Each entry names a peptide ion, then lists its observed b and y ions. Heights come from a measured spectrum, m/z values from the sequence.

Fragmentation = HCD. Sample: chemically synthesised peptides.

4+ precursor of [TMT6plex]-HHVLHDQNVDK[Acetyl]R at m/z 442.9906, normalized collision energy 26
<pre>
175.119 11 y1
252.648 21 b2^2+
280.164 5 y4^2+
285.171 7 b5^3+
302.182 8 b3^2+
323.514 15 b6^3+
345.224 69 y2
358.724 6 b4^2+
366.200 40 b7^3+
367.229 40 b1
401.214 6 y6^2+
404.214 29 b8^3+
422.558 8 y10^3+
427.253 21 b5^2+
437.237 9 b9^3+
460.251 100 y3
468.244 6 y11^3+
484.767 55 b6^2+
504.288 17 b2
527.257 12 y8^2+
548.796 21 b7^2+
559.320 23 y4
583.799 12 y9^2+
603.356 9 b3
605.818 55 b8^2+
633.333 7 y10^2+
673.363 31 y5
716.440 17 b4
</pre>

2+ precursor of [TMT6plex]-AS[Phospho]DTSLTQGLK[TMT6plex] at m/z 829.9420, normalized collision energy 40
<pre>
301.207 30 b1
376.276 100 y1
388.247 9 y5^2+
468.206 3 b2
489.360 26 y2
546.381 36 y3
583.233 4 b3
674.440 13 y4
775.488 18 y5
975.604 5 y7
1076.651 8 y8
1191.678 2 y9
</pre>

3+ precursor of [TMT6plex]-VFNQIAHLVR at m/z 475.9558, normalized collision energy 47
<pre>
175.119 37 y1
262.669 9 y4^2+
274.187 13 y2
329.239 100 b1
387.271 20 y3
476.307 46 b2
524.330 12 y4
590.350 28 b3
595.367 17 y5
708.452 2 y6
718.409 9 b4
</pre>

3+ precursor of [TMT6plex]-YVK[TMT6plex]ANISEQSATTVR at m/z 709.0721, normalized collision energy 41
<pre>
175.119 87 y1
274.187 13 y2
375.235 9 y3
393.234 65 b1
425.284 26 b3^2+
460.802 22 b4^2+
476.283 10 y4
492.302 29 b2
517.824 100 b5^2+
547.320 12 y5
574.366 35 b6^2+
617.882 34 b7^2+
634.352 19 y6
682.403 44 b8^2+
746.432 32 b9^2+
762.410 29 y7
789.948 19 b10^2+
817.457 13 y13^2+
825.467 6 b11^2+
849.560 5 b3
866.991 16 y14^2+
875.991 2 b12^2+
891.453 14 y8
920.597 3 b4
976.049 7 b14^2+
978.485 39 y9
1034.640 7 b5
1091.569 13 y10
1205.612 13 y11
1234.756 1 b7
1276.649 20 y12
1363.799 2 b8
</pre>

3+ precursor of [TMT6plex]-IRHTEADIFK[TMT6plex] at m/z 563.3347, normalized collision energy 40
<pre>
250.181 4 b2^2+
343.254 7 b1
369.235 3 b4^2+
376.276 62 y1
411.750 6 y5^2+
433.756 22 b5^2+
469.274 5 b6^2+
499.355 10 b2
523.344 59 y2
526.788 100 b7^2+
583.330 11 b8^2+
595.324 4 y8^2+
636.428 37 y3
673.375 3 y9^2+
751.455 15 y4
822.492 16 y5
866.505 4 b5
937.542 4 b6
951.535 7 y6
1052.583 40 y7
1165.653 5 b8
1189.641 3 y8
1312.721 4 b9
</pre>

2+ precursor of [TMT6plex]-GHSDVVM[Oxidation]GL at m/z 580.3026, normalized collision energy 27
<pre>
189.123 3 y2
313.658 10 b4^2+
336.159 41 y3
363.193 27 b5^2+
412.727 42 b6^2+
424.251 3 b2
435.227 9 y4
486.245 100 b7^2+
511.283 2 b3
514.755 35 b8^2+
626.310 9 b4
725.378 17 b5
824.446 34 b6
971.482 2 b7
</pre>

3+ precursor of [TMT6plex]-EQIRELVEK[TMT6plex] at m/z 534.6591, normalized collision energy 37
<pre>
253.163 6 y2^2+
359.213 25 b1
376.276 56 y1
378.732 38 b4^2+
443.253 25 b5^2+
487.271 56 b2
499.795 12 b6^2+
505.318 100 y2
549.329 12 b7^2+
558.353 12 y7^2+
600.355 31 b3
604.387 62 y3
613.851 25 b8^2+
622.382 25 y8^2+
717.471 31 y4
846.513 19 y5
</pre>

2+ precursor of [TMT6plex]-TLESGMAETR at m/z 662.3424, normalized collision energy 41
<pre>
175.119 55 y1
276.167 100 y2
331.218 40 b1
405.209 4 y3
444.302 19 b2
476.246 4 y4
573.345 27 b3
607.287 3 y5
660.377 14 b4
664.308 9 y6
717.398 67 b5
751.340 32 y7
848.439 39 b6
880.383 12 y8
919.476 21 b7
993.467 19 y9
1048.518 12 b8
</pre>

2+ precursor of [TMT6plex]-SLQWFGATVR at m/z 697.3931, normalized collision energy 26
<pre>
175.119 100 y1
274.187 11 y2
317.202 61 b1
375.235 7 y3
430.286 48 b2
503.294 27 y5
558.345 72 b3
650.362 38 y6
744.424 59 b4
836.441 53 y7
891.493 45 b5
948.514 31 b6
964.500 57 y8
1019.551 39 b7
1077.584 51 y9
1120.599 47 b8
1219.667 37 b9
</pre>

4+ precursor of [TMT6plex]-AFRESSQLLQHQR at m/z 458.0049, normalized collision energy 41
<pre>
175.119 50 y1
220.622 10 y3^2+
301.207 11 b1
302.692 6 b3^2+
303.178 27 y2
337.189 1 y8^3+
367.213 6 b4^2+
410.729 11 b5^2+
440.236 67 y3
448.276 7 b2
454.245 35 b6^2+
505.281 11 y8^2+
510.271 2 y12^3+
518.275 100 b7^2+
552.300 11 b12^3+
568.295 30 y4
574.817 14 b8^2+
631.359 5 b9^2+
681.379 11 y5
691.368 1 y11^2+
794.463 2 y6
820.451 1 b5
907.484 4 b6
1035.542 8 b7
</pre>